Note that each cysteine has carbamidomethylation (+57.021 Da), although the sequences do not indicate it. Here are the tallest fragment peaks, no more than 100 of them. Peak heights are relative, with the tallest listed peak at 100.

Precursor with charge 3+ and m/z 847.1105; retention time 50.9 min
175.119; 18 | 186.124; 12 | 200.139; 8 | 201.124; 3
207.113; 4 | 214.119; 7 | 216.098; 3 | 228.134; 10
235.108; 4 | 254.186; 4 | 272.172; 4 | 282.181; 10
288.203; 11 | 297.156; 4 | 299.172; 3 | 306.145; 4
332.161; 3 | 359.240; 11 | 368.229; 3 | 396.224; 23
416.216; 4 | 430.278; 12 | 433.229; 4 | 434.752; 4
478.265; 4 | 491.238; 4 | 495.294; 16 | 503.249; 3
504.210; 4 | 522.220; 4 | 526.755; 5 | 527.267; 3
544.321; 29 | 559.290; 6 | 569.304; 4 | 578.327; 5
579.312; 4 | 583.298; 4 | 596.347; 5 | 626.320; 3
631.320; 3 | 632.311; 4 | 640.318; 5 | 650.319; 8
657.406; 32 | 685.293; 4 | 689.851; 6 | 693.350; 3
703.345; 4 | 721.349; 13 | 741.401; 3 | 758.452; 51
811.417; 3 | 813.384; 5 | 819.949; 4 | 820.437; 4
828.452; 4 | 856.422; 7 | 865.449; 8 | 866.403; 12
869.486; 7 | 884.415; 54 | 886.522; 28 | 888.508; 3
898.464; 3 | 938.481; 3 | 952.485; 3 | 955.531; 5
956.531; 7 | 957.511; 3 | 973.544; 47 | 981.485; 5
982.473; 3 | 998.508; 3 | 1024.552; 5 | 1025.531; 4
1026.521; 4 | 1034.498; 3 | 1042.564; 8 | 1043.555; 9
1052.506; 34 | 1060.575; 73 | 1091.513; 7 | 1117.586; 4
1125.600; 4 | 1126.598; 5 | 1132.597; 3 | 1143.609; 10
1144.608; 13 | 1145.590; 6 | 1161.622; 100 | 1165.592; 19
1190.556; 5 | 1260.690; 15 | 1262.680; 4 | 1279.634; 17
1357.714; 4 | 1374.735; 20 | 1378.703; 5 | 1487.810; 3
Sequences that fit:
#1 AKSESFAYPAINVTSSQTLNAALR, very high, 99%
Mods: none; Cleavages seen: 20 of 23; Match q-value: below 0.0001; Protein match: Fructose-bisphosphate aldolase (fbaA, Q0RBA8); Order not shown by the fragments: A1-K2, S3-E4, S16-Q17
Fragment annotation: 175.119 y1 +R | 288.203 y2 +L | 359.240 y3 +A | 430.278 y4 +A | 544.321 y5 +N | 657.406 y6 +L | 758.452 y7 +T | 973.544 y9 +SQ | 1060.575 y10 +S | 1161.622 y11 +T | 1260.690 y12 +V | 1374.735 y13 +N | 1487.810 y14 +I | 828.452 y16^2 +PA | 200.139 b2 +AK | 416.216 b4 +SE | 503.249 b5 +S | 650.319 b6 +F | 721.349 b7 +A | 884.415 b8 +Y | 491.238 b9^2 +P | 1052.506 b10 +A | 526.755 b10^2 | 1165.592 b11 +I | 583.298 b11^2 | 1279.634 b12 +N | 640.318 b12^2 | 1378.703 b13 +V | 689.851 b13^2 | 998.508 b19^2 | 869.486 y8-NH3 | 434.752 y8-H2O^2 | 955.531 y9-H2O | 1042.564 y10-H2O | 1043.555 y10-NH3 | 1143.609 y11-H2O | 1357.714 y13-NH3 | 819.949 y16-NH3^2 | 703.345 b7-H2O | 866.403 b8-H2O | 1034.498 b10-H2O | 631.320 b12-H2O^2 | 856.422 a8 | 186.124 NV-CO internal | 201.124 VT internal | 207.113 SF-CO internal | 214.119 NV internal | 216.098 SQ internal | 228.134 IN internal | 235.108 SF internal | 282.181 PAI internal | 299.172 AIN internal | 306.145 SFA internal | 332.161 AYP internal | 396.224 PAIN internal | 495.294 PAINV internal | 1144.608 y11-H2O iso1

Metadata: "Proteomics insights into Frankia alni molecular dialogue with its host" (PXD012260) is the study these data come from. The sample originates from Frankia alni ACN14a. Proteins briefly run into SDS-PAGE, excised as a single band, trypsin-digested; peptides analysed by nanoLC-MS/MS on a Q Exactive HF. The enzyme used for digestion was trypsin.